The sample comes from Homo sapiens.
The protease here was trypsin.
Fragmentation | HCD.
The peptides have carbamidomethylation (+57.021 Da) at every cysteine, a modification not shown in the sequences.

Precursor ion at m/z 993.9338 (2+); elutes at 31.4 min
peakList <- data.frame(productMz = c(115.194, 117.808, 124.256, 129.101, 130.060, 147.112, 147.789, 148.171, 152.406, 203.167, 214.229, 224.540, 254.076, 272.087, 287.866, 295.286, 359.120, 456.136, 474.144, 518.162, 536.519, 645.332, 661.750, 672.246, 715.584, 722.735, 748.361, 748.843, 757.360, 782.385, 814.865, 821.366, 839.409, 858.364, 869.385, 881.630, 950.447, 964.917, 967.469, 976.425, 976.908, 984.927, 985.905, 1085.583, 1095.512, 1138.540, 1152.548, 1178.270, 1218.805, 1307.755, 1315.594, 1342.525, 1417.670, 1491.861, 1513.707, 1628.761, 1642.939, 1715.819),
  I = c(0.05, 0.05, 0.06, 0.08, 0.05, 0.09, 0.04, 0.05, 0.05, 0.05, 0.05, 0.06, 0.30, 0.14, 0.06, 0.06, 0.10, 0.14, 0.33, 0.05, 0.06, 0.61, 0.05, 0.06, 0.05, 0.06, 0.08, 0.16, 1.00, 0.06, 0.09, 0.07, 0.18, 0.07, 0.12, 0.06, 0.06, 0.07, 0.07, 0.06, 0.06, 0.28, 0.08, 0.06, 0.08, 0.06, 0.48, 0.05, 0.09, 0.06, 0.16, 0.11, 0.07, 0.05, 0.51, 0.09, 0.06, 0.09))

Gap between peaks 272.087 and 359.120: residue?
The separation is 87.033, consistent with serine (S) at residue mass 87.032.

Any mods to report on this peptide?
Yes, namely acetylation on the N-terminus.

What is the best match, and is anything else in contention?
[+42.0106]-NDSDPTYGQQGHPNTWK
Conf.: firm

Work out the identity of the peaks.
129.101 y1-H2O, 147.112 y1, 254.076 b2-H2O, 272.087 b2, 359.120 b3, 456.136 b4-H2O, 474.144 b4, 645.332 y5, 672.246 b6, 748.361 y13-H2O^2, 748.843 y13-NH3^2, 757.360 y13^2, 782.385 y6, 814.865 y14^2, 839.409 y7, 950.447 y8-NH3, 967.469 y8, 984.927 prec-H2O^2, 1095.512 y9, 1152.548 y10, 1315.594 y11, 1342.525 b12, 1513.707 y13, 1628.761 y14

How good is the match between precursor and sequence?
Calculation gives m/z 993.9325, hence an error of +1.3 ppm.

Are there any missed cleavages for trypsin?
Missed sites: 0.